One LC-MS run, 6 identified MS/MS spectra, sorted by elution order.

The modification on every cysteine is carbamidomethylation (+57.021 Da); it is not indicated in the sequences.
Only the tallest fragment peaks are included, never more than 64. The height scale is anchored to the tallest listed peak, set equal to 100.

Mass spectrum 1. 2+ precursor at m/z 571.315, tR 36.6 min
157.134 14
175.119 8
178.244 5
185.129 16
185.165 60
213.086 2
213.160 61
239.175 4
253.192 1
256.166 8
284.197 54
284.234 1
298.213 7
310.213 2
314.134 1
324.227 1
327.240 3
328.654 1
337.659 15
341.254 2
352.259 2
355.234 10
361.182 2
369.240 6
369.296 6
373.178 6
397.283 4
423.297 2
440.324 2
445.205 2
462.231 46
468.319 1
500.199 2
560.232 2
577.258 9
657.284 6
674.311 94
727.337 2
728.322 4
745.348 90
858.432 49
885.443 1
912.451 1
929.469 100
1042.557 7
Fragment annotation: 157.13 -> int. LA-CO | 175.12 -> y1 | 185.13 -> int. LA | 185.17 -> a2 | 213.09 -> int. PD | 213.16 -> b2 | 256.17 -> int. AIA | 284.20 -> b3 | 298.21 -> int. LAI | 314.13 -> int. PDT | 328.65 -> y6-H2O²⁺ | 337.66 -> y6²⁺ | 361.18 -> y3 | 373.18 -> y7²⁺ | 397.28 -> b4 | 440.32 -> a5 | 445.21 -> y4-NH3 | 462.23 -> y4 | 468.32 -> b5 | 500.20 -> int. PDTGE | 560.23 -> y5-NH3 | 577.26 -> y5 | 657.28 -> y6-NH3 | 674.31 -> y6 | 727.34 -> y7-H2O | 728.32 -> y7-NH3 | 745.35 -> y7 | 858.43 -> y8 | 912.45 -> y9-NH3 | 929.47 -> y9 | 1042.56 -> y10
Best hit: VLAIAPDTGER
Conf.: very high, 99%
Alternatives: n/a
Bond coverage: 9 of 10

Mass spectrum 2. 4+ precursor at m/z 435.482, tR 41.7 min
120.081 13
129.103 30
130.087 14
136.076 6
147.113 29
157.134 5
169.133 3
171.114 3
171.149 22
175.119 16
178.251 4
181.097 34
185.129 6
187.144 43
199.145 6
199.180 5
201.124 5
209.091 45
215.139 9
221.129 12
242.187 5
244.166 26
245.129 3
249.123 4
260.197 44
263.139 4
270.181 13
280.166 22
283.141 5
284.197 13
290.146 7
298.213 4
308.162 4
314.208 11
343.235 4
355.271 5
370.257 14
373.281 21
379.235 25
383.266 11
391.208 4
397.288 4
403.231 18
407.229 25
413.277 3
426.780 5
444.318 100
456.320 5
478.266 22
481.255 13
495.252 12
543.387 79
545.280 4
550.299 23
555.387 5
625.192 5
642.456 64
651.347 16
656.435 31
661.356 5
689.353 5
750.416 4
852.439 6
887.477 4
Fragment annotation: 120.08 -> imm. F | 175.12 -> y1 | 283.14 -> b3-H2O | 290.15 -> y2 | 391.21 -> b7²⁺ | 403.23 -> y3 | 495.25 -> b9²⁺ | 550.30 -> y4 | 651.35 -> y5 | 750.42 -> y6 | 852.44 -> b8 | 887.48 -> y7
Best hit: DGKPFVHAHVTFLDR
Conf.: high, 90%
Alternatives: n/a
Bond coverage: 8 of 14

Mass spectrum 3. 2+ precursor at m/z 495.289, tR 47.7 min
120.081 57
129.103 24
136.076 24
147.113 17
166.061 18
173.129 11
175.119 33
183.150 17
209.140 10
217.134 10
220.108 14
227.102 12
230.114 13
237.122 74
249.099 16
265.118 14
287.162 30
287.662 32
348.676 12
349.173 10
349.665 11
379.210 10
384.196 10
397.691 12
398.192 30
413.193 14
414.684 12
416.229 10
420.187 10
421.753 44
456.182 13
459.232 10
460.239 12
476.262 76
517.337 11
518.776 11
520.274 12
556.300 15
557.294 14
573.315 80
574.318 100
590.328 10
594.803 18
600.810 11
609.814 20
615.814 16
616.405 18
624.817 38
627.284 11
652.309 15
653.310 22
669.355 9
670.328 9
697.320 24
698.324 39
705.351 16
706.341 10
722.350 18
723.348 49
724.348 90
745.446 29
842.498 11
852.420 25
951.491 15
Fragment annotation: 120.08 -> imm. F | 129.10 -> y1-H2O | 147.11 -> y1 | 217.13 -> a2 | 421.75 -> y8²⁺ | 517.34 -> y5 | 616.41 -> y6 | 745.45 -> y7 | 842.50 -> y8
Best hit: FPEVVATVK
Conf.: high, 90%
Alternatives: n/a
Bond coverage: 5 of 8
Apparently also in the isolation window: FHHGFAPLPPGFR (3+, m/z 493.93): 175.12 -> y1 | 379.21 -> y3 | 476.26 -> y4 | 573.32 -> y5 | 697.32 -> b6

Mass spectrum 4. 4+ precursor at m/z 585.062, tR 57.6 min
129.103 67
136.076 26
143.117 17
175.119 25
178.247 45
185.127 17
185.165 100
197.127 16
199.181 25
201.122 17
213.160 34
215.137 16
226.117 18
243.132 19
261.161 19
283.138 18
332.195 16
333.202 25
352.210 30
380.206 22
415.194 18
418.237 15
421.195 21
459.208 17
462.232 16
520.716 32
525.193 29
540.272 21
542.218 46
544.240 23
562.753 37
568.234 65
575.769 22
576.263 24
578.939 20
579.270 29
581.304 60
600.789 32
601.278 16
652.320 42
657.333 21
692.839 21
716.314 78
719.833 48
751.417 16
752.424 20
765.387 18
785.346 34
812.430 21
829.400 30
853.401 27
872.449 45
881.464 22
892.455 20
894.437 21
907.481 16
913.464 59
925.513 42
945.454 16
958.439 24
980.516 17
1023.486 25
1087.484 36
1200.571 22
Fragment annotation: 175.12 -> y1 | 185.17 -> a2 | 213.16 -> b2 | 332.20 -> b7-NH3²⁺ | 600.79 -> y10²⁺ | 652.32 -> y6-CH4SO | 657.33 -> y11²⁺ | 716.31 -> y6 | 829.40 -> y7 | 881.46 -> y17-CH4SO²⁺ | 913.46 -> y17²⁺ | 925.51 -> b10 | 958.44 -> y8 | 1023.49 -> y9-CH4SO | 1087.48 -> y9 | 1200.57 -> y10
Best hit: VLGNKPASGTVIIEELGAEHM(ox)R
Conf.: very high, 99%
Alternatives: n/a
Bond coverage: 10 of 21

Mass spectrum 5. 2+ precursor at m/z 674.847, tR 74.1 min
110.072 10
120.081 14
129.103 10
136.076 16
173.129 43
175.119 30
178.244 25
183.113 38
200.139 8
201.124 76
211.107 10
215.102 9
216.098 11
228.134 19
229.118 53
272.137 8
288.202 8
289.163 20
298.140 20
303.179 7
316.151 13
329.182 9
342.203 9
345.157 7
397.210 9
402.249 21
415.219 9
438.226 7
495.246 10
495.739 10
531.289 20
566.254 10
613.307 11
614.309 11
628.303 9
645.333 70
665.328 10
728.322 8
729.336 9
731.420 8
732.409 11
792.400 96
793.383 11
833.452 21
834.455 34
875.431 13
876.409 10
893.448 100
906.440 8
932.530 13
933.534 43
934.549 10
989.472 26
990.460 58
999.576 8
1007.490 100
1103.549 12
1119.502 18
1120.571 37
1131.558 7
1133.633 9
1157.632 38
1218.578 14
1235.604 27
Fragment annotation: 120.08 -> imm. F | 175.12 -> y1 | 200.14 -> int. LN-CO | 201.12 -> a2 | 211.11 -> b2-H2O | 216.10 -> int. NT | 228.13 -> int. LN | 229.12 -> b2 | 272.14 -> y2-NH3 | 289.16 -> y2 | 329.18 -> int. LNT | 342.20 -> b3 | 402.25 -> y3 | 495.25 -> y8-H2O²⁺ | 495.74 -> y8-NH3²⁺ | 531.29 -> y4 | 628.30 -> y5-NH3 | 645.33 -> y5 | 792.40 -> y6 | 875.43 -> y7-H2O | 893.45 -> y7 | 989.47 -> y8-H2O | 990.46 -> y8-NH3 | 1007.49 -> y8 | 1103.55 -> y9-NH3 | 1120.57 -> y9 | 1218.58 -> y10-NH3 | 1235.60 -> y10
Best hit: LDLNTFNEINR
Conf.: very high, 99%
Alternatives: n/a
Bond coverage: 10 of 10
Apparently also in the isolation window: VDTVVTAEIFPR (2+, m/z 673.87): 215.10 -> b2 | 316.15 -> b3 | 415.22 -> b4 | 732.41 -> y6 | 833.45 -> y7

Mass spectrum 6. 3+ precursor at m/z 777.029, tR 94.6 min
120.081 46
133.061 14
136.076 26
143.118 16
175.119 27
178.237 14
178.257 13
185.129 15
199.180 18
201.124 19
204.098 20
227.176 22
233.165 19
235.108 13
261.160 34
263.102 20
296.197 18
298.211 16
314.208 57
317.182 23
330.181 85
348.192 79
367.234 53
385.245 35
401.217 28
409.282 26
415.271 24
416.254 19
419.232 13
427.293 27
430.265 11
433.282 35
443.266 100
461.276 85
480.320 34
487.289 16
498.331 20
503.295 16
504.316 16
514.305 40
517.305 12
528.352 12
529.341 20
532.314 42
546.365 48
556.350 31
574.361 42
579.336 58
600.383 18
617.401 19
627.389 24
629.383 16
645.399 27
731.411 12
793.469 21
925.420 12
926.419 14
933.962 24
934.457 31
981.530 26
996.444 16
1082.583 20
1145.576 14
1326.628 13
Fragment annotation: 120.08 -> imm. F | 136.08 -> imm. Y | 143.12 -> a2 | 175.12 -> y1 | 579.34 -> y5 | 793.47 -> y7 | 981.53 -> y9 | 1082.58 -> y10
Best hit: AVM(ox)DELM(ox)DYFTGMTLPAHVR
Conf.: high, 90%
Alternatives: n/a
Bond coverage: 5 of 19

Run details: This sample is of Moorella thermoacetica ATCC 39073 origin. Sample details: strain: ATCC 39073. The digestion used trypsin. For these measurements the instrument was Orbitrap Fusion Lumos and fragmentation was done by HCD.